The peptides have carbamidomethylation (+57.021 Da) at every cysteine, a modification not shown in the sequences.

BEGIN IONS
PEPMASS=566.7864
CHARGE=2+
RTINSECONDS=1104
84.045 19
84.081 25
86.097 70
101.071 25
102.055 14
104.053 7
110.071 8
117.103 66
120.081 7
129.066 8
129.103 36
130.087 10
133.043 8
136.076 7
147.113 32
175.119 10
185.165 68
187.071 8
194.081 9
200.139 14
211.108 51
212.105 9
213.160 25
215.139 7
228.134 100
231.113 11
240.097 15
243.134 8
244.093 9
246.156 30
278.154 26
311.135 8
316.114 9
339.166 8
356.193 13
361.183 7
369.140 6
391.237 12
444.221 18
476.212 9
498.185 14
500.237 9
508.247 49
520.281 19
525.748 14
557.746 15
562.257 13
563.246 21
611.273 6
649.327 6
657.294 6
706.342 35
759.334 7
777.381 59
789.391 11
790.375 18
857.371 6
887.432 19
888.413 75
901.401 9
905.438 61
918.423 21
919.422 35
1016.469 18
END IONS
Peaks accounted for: 147.113 = y1, 278.154 = y2, 391.237 = y3, 520.281 = y4, 649.327 = y5, 706.342 = y6, 777.381 = y7, 905.438 = y8, 228.134 = b2, 356.193 = b3, 129.103 = y1-H2O, 130.087 = y1-NH3, 887.432 = y8-H2O, 888.413 = y8-NH3, 444.221 = y8-H2O++, 1016.469 = y9-NH3, 508.247 = y9-H2O++, 211.108 = b2-NH3, 339.166 = b3-NH3, 200.139 = a2, 129.066 = internal AG, 187.071 = internal GE, 215.139 = internal EL-CO, 243.134 = internal EL, 316.114 = internal GEE, 84.045 = imm. E-H2O, 84.081 = imm. K-NH3, 86.097 = imm. L/I, 101.071 = imm. Q, 102.055 = imm. E, 104.053 = imm. M
Interpretation: VQQAGEELMK (confidence 99%)
Precursor error: -1.0 ppm; Intensity explained: 62%; Backbone bonds with an ion: 8 of 9; Protein: Spectrin beta chain (NEZAVI_LOCUS1496, A0A9P0E8D2); Position in protein: 1332-1341; Neutral mass: 1131.558 Da

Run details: Sample from Nezara viridula. Sample conditions: material: salivary glands; sex and stage: mature female; extract: soluble protein extract, trypsin digest. Proteolysis was carried out with trypsin. Note that the instrument was Q Exactive Plus.